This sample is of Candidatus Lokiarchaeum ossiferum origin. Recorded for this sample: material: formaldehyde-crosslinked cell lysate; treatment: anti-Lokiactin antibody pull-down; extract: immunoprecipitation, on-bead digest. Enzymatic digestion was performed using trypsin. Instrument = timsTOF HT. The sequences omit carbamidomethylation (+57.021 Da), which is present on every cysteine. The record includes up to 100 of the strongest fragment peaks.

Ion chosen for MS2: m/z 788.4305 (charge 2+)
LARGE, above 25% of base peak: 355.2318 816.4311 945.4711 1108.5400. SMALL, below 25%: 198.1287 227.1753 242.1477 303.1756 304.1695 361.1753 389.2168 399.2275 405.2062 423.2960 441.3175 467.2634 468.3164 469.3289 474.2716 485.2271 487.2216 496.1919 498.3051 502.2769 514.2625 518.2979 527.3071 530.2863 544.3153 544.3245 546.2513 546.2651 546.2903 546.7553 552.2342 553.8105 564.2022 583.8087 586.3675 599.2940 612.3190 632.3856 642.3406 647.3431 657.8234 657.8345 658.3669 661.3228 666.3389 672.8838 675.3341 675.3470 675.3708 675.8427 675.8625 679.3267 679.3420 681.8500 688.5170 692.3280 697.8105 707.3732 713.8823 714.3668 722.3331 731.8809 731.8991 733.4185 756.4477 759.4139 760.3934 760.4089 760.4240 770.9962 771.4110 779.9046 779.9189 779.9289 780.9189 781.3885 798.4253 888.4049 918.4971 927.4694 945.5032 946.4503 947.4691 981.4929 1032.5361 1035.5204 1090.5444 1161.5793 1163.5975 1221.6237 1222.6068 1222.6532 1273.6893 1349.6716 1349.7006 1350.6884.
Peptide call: LLQIYEGTNQIQR
Confidence: 99%
Also possible: none close
PTMs: none
Calculated monoisotopic mass: 1574.8417 Da
Share of listed intensity explained: 60%
Source protein: Crotonobetainyl-CoA reductase (NEF87_000329, A0ABY6HN94)
Residues: 359-371
Taxon: Candidatus Lokiarchaeum
Measured neutral mass: 1574.846 Da
Annotation: b2+ (227.18), internal LQ (242.15), y2+ (303.18), b3+ (355.23), y3-NH3+ (399.23), b4+ (468.32), internal LQIY (518.30), y4+ (544.32), y9-NH3++ (546.27), y5+ (658.37), y11-H2O++ (666.34), y11++ (675.35), y11++ isotope (675.84), y12++ (731.88), y6+ (759.41), b6+ (760.42), p-NH3++ (779.92), y7-H2O+ (798.43), y7+ (816.43), b8+ (918.50), y8-H2O+ (927.47), y8+ (945.47), b9+ (1032.54), y9-H2O+ (1090.54), y9+ (1108.54), y10+ (1221.62), b11+ (1273.69), y11+ (1349.67)